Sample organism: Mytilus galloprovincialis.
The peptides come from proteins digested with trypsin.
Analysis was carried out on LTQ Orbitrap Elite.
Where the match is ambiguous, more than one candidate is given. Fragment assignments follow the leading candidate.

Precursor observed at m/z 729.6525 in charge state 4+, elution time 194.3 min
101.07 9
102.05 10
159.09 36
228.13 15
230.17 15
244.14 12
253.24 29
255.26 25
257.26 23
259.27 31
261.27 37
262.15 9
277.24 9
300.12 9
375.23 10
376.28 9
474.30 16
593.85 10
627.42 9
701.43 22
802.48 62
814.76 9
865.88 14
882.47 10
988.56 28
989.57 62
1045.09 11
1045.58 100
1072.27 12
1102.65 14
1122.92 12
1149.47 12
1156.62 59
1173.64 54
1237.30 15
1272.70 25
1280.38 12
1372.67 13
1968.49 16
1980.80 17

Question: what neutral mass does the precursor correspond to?
2914.581 Da, where the mass equals 4 times (m/z − 1.00728).

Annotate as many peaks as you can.
y(2) +SR at 262.15; y(3) +L at 375.23; y(4) +V at 474.30; y(6) +NI at 701.43; y(7) +T at 802.48; y(8) +W at 988.56; y(9) +G at 1045.58; y(10) +Q at 1173.64; y(11) +V at 1272.70; b(5) at 989.57; b(6) +L at 1102.65; y(2)-H2O at 244.14; y(10)-NH3 at 1156.62; internal VQ at 228.13; internal PSD at 300.12; Q immonium at 101.07; E immonium at 102.05; W immonium at 159.09; whole tag at 230.17

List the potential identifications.
[TMT6plex]-AK[TMT6plex]DTDLPSDELVQGWTNIVLSR
Confidence in the match: secure, 99%

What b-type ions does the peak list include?
b5 and b6.